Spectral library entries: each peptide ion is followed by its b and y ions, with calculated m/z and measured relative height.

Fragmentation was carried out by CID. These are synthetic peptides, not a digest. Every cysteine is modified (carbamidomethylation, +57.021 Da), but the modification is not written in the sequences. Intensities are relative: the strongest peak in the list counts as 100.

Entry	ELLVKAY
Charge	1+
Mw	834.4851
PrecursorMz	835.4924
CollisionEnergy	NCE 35
#mass/charge,Int.,Annotation
243.13,4,b2
356.22,23,b3
381.21,26,y3
455.29,30,b4
480.28,11,y4
583.38,14,b5
593.37,6,y5
654.42,100,b6
706.45,4,y6

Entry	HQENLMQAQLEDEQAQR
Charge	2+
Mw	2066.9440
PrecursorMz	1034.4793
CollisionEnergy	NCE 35
#mass/charge,Int.,Annotation
303.18,1,y2
374.21,6,y3
395.17,3,b3
502.27,15,y4
509.21,8,b4
594.29,7,y10(2+)
622.29,23,b5
631.32,74,y5
746.34,53,y6
753.33,35,b6
780.38,1,y13(2+)
837.40,8,y14(2+)
875.39,52,y7
881.39,45,b7
883.39,2,b15(2+)
947.42,3,b16(2+)
952.43,39,b8
965.95,20,y16(2+)
988.47,72,y8
1080.49,45,b9
1116.53,40,y9
1187.57,100,y10
1193.57,36,b10
1315.62,69,y11
1322.62,39,b11
1437.64,65,b12
1446.66,88,y12
1559.75,27,y13
1566.69,18,b13
1673.79,41,y14
1694.74,9,b14
1765.78,4,b15
1802.83,81,y15
1893.84,10,b16
1930.89,6,y16

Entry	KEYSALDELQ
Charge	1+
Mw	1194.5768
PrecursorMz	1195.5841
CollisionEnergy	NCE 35
#mass/charge,Int.,Annotation
421.21,1,b3
579.28,5,b5
688.35,1,y6
692.36,15,b6
775.38,2,y7
807.39,33,b7
936.43,29,b8
938.45,4,y8
1049.52,100,b9
1067.49,4,y9

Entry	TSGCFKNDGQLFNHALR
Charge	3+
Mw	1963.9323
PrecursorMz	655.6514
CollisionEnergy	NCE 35
#mass/charge,Int.,Annotation
189.09,2,b2
248.65,6,y4(2+)
288.20,13,y2
305.67,8,y5(2+)
341.15,4,b6(2+)
359.24,22,y3
379.21,29,y6(2+)
398.18,6,b7(2+)
406.14,7,b4
435.75,31,y7(2+)
455.69,6,b8(2+)
484.20,17,b9(2+)
496.30,31,y4
499.78,8,y8(2+)
528.29,86,y9(2+)
548.23,22,b10(2+)
553.21,13,b5
585.80,13,y10(2+)
604.77,12,b11(2+)
610.34,77,y5
642.83,35,y11(2+)
678.31,5,b12(2+)
681.30,13,b6
706.87,37,y12(2+)
735.33,18,b13(2+)
757.41,100,y6
780.41,43,y13(2+)
795.35,13,b7
803.86,12,b14(2+)
839.38,22,b15(2+)
860.42,23,y14(2+)
870.49,48,y7
888.93,92,y15(2+)
895.92,40,b16(2+)
910.37,52,b8
932.45,18,y16(2+)
967.39,10,b9
998.55,2,y8
1055.57,7,y9
1095.45,22,b10
1208.54,8,b11
1355.60,1,b12
1469.65,1,b13

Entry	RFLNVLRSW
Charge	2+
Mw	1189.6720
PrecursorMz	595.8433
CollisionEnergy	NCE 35
#mass/charge,Int.,Annotation
205.10,24,y1
292.13,21,y2
304.18,7,b2
315.69,7,b5(2+)
417.26,7,b3
444.26,3,y7(2+)
448.23,7,y3
450.28,62,b7(2+)
493.80,100,b8(2+)
517.79,7,y8(2+)
531.30,17,b4
561.31,7,y4
630.37,28,b5
660.38,7,y5
743.46,34,b6
774.43,14,y6
887.51,17,y7
899.56,3,b7
986.59,24,b8
1034.58,28,y8

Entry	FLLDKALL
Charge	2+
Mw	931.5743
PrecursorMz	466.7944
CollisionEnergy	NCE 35
#mass/charge,Int.,Annotation
245.19,3,y2
261.16,40,b2
336.72,2,y6(2+)
374.24,6,b3
393.26,1,y7(2+)
401.25,8,b7(2+)
444.32,8,y4
489.27,2,b4
559.34,17,y5
617.37,1,b5
672.43,100,y6
688.40,5,b6
785.51,3,y7
801.49,23,b7

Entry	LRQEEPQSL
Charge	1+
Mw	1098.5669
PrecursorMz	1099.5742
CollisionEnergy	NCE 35
#mass/charge,Int.,Annotation
398.25,3,b3
444.25,17,y4
527.29,34,b4
656.34,97,b5
830.39,2,y7
881.45,9,b7
968.48,9,b8
986.49,100,y8

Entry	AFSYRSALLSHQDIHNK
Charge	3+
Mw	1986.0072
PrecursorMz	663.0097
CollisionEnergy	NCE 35
#mass/charge,Int.,Annotation
219.11,1,b2
261.16,12,y2
398.21,6,y3
446.23,12,y7(2+)
469.21,1,b4
489.74,7,y8(2+)
511.30,24,y4
546.28,4,y9(2+)
548.79,3,b10(2+)
617.32,16,b11(2+)
625.31,5,b5
626.33,21,y5
638.34,2,y11(2+)
681.35,18,b12(2+)
712.34,2,b6
738.87,100,b13(2+)
754.38,16,y6
759.91,1,y13(2+)
783.38,5,b7
795.41,27,b14(2+)
841.44,2,y14(2+)
863.94,53,b15(2+)
884.96,17,y15(2+)
891.44,9,y7
896.46,13,b8
920.96,27,b16(2+)
978.48,10,y8
1009.55,21,b9
1091.56,2,y9
1096.58,16,b10
1233.64,3,b11
1589.81,2,b14

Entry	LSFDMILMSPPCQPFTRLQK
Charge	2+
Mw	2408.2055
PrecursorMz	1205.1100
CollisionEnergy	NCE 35
#mass/charge,Int.,Annotation
463.22,6,b4
544.36,2,y4
594.26,5,b5
645.40,3,y5
686.36,7,y11(2+)
707.34,6,b6
729.88,1,y12(2+)
792.47,2,y6
795.40,2,y13(2+)
820.43,9,b7
851.94,3,y14(2+)
889.53,26,y7
908.48,5,y15(2+)
951.47,3,b8
974.00,21,y16(2+)
1017.58,4,y8
1031.52,3,y17(2+)
1038.50,5,b9
1105.05,5,y18(2+)
1132.06,1,b19(2+)
1177.61,3,y9
1274.67,7,y10
1371.72,100,y11
1458.75,44,y12
1520.69,2,b13
1589.79,17,y13
1702.88,12,y14
1815.96,2,y15